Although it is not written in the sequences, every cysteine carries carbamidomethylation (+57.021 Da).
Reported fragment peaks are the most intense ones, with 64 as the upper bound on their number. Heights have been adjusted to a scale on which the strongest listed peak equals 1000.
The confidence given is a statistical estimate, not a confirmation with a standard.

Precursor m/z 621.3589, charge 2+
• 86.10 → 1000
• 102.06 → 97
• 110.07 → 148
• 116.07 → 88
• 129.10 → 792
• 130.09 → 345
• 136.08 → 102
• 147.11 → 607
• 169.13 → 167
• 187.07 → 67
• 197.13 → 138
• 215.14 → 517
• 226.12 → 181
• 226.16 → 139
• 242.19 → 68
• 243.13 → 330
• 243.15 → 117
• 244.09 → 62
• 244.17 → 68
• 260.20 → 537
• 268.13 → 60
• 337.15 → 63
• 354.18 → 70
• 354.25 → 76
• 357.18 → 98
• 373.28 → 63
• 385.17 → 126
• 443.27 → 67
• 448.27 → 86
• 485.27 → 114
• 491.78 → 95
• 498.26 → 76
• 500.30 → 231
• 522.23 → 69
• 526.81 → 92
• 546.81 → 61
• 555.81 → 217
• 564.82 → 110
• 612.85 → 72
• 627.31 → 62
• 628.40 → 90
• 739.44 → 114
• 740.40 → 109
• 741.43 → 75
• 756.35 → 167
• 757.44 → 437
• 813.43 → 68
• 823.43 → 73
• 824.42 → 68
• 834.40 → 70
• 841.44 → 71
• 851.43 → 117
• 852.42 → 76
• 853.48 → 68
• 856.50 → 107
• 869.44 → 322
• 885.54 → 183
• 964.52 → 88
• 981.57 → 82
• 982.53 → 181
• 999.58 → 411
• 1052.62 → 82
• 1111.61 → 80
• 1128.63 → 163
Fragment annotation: {"86.10": "Imm-L/I", "129.10": "y1-H2O", "147.11": "y1", "260.20": "y2", "215.14": "a2", "757.44": "y7", "999.58": "y9", "130.09": "y1-NH3", "243.13": "b2", "500.30": "y9++", "885.54": "y8", "982.53": "b9", "226.16": "internal KP", "243.15": "internal NK", "739.44": "y7-H2O", "485.27": "b4", "740.40": "b7", "357.18": "b3", "102.06": "a1", "491.78": "y9-NH3++", "981.57": "y9-H2O", "498.26": "internal PASLE", "612.85": "precursor-NH3++", "853.48": "b8", "242.19": "y2-H2O", "443.27": "y8++"}
Candidates, best first:
  (+42.01)-SINKPASLEIK (prob. 99%)
Modified residues: acetylation on the N-terminus
Explained intensity: 64%
Backbone bonds with an ion: 7 of 10
Observed mass: 1240.703 Da

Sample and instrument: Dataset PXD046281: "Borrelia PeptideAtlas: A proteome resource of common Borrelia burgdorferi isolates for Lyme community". The sample originates from Borreliella burgdorferi. Experimental condition: run type: fraction series; strain: B31-5A4; extract: total proteome, high pH reversed-phase fractionation; fraction: fraction 1.